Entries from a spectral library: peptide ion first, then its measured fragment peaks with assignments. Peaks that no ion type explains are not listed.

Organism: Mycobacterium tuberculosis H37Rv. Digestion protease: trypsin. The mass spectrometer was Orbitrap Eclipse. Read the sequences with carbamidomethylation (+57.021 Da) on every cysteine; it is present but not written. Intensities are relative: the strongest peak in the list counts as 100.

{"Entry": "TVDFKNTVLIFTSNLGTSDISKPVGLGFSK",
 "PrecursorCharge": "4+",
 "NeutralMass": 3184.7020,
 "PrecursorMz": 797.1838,
 "peakList": [[120.081, 61, "Imm-F"], [129.102, 26, "y1-H2O+"], [173.129, 70, "a2+"], [201.124, 31, "b2+"], [234.145, 17, "y2+"], [249.123, 27, "int(FT)"], [303.131, 12, "int(TSN)"], [361.139, 12, "int(GTSD)"], [438.236, 17, "y4+"], [453.242, 19, "b8++"], [501.272, 12, "b9-NH3++"], [509.780, 13, "b9++"], [566.325, 15, "b10++"], [608.340, 26, "y6+"], [718.394, 14, "y14++"], [746.905, 84, "y15++"], [803.451, 18, "y16++"], [803.952, 21, "y16++ iso1"], [804.464, 100, "y8+"], [860.470, 37, "y17++"], [887.466, 13, "b8-H2O+"], [888.448, 14, "b8-NH3+"], [895.470, 24, "y18-NH3++"], [903.984, 50, "y18++"], [905.477, 61, "b8+"], [946.002, 27, "y19-NH3++"], [954.508, 51, "y19++"], [955.010, 66, "y19++ iso1"], [1000.556, 21, "b9-H2O+"], [1001.553, 21, "b9-H2O+ iso1"], [1018.554, 79, "b9+"], [1028.042, 61, "y20++"], [1028.535, 92, "y20++ iso1"], [1084.589, 18, "y21++"], [1131.644, 38, "b10+"], [1141.139, 17, "y22++"], [1247.703, 15, "y12+"], [1334.737, 17, "y13+"]]}
ID confidence: 99%

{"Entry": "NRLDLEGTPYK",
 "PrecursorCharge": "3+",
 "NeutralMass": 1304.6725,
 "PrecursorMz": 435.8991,
 "peakList": [[129.102, 8, "y1-H2O+"], [130.086, 8, "y1-NH3+"], [136.076, 6, "Imm-Y"], [147.113, 10, "y1+"], [159.076, 2, "int(GT)"], [201.123, 5, "int(LD-CO)"], [229.118, 2, "int(LD)"], [233.129, 20, "int(PY-CO)"], [254.125, 10, "b2-NH3+"], [261.124, 9, "int(PY)"], [270.191, 2, "int(RL)"], [271.152, 9, "b2+"], [310.177, 13, "y2+"], [384.236, 4, "b3+"], [389.218, 2, "y3-H2O+"], [407.230, 34, "y3+"], [482.238, 7, "b4-NH3+"], [499.263, 100, "b4+"], [508.282, 2, "y4+"], [547.289, 10, "y5-H2O+"], [565.298, 11, "y5+"], [612.346, 23, "b5+"], [676.330, 8, "y6-H2O+"], [694.339, 6, "y6+"], [713.392, 2, "a6+"], [741.393, 5, "b6+"], [798.410, 3, "b7+"]]}
ID confidence: 99%

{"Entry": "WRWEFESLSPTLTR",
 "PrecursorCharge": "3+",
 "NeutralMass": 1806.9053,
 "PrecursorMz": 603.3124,
 "peakList": [[120.081, 27, "Imm-F"], [157.097, 4, "int(SP-CO)"], [159.091, 7, "Imm-W"], [173.128, 8, "int(SL-CO)"], [175.118, 14, "y1+"], [185.092, 4, "int(SP)"], [199.108, 4, "int(PT)"], [201.123, 13, "int(SL)"], [249.123, 4, "int(EF-CO)"], [276.165, 5, "y2+"], [277.119, 5, "int(EF)"], [286.139, 3, "int(SPT)"], [294.179, 37, "y5++"], [326.162, 4, "b2-NH3+"], [328.691, 6, "y6-H2O++"], [337.695, 6, "y6++"], [343.189, 4, "b2+"], [389.252, 8, "y3+"], [490.299, 25, "y4+"], [502.226, 4, "b7-H2O++"], [502.728, 4, "b7-H2O++ iso1"], [511.230, 5, "b7++"], [569.343, 5, "y5-H2O+"], [587.352, 100, "y5+"], [611.290, 4, "b9++"], [656.373, 5, "y6-H2O+"], [658.309, 23, "b4+"], [674.384, 71, "y6+"], [787.468, 11, "y7+"], [805.381, 15, "b5+"], [856.487, 5, "y8-H2O+"], [874.500, 18, "y8+"], [934.421, 22, "b6+"], [993.463, 6, "a7+"], [1003.445, 30, "b7-H2O+"], [1021.453, 34, "b7+"], [1106.540, 9, "a8+"], [1134.538, 9, "b8+"], [1204.553, 3, "b9-NH3+"], [1221.561, 8, "b9+"]]}
ID confidence: 99%

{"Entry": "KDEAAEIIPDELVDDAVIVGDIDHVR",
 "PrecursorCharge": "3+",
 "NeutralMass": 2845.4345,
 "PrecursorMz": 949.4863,
 "peakList": [[175.118, 6, "y1+"], [185.164, 6, "int(LV-CO)"], [213.086, 4, "int(PD)"], [213.160, 4, "int(LV)"], [244.129, 4, "b2+"], [330.130, 5, "int(VDD)"], [342.129, 20, "int(PDE)"], [401.166, 6, "int(EAAE)"], [411.246, 24, "y3+"], [444.210, 3, "b4+"], [455.214, 17, "int(IPDE)"], [455.741, 8, "y8++"], [512.282, 9, "y9++"], [515.247, 8, "b5+"], [526.276, 9, "y4+"], [554.282, 12, "int(PDELV)"], [561.819, 4, "y10++"], [606.293, 11, "b11++"], [639.358, 22, "y5+"], [644.290, 11, "b6+"], [662.836, 11, "b12++"], [669.311, 13, "int(PDELVD)"], [712.370, 9, "b13++"], [729.379, 4, "a7+"], [739.367, 4, "b7-H2O+"], [754.385, 14, "y6+"], [757.373, 40, "b7+"], [811.407, 88, "y7+"], [827.394, 9, "b15++"], [842.460, 7, "a8+"], [852.447, 6, "b8-H2O+"], [862.915, 12, "b16++"], [870.458, 100, "b8+"], [893.454, 3, "y8-NH3+"], [910.475, 84, "y8+"], [989.000, 17, "y18++"], [1023.559, 84, "y9+"], [1045.544, 6, "y19++"], [1082.537, 5, "b10+"], [1122.627, 27, "y10+"], [1193.660, 12, "y11+"], [1211.580, 26, "b11+"], [1308.691, 10, "y12+"], [1324.664, 18, "b12+"], [1423.722, 17, "b13+"]]}
ID confidence: 99%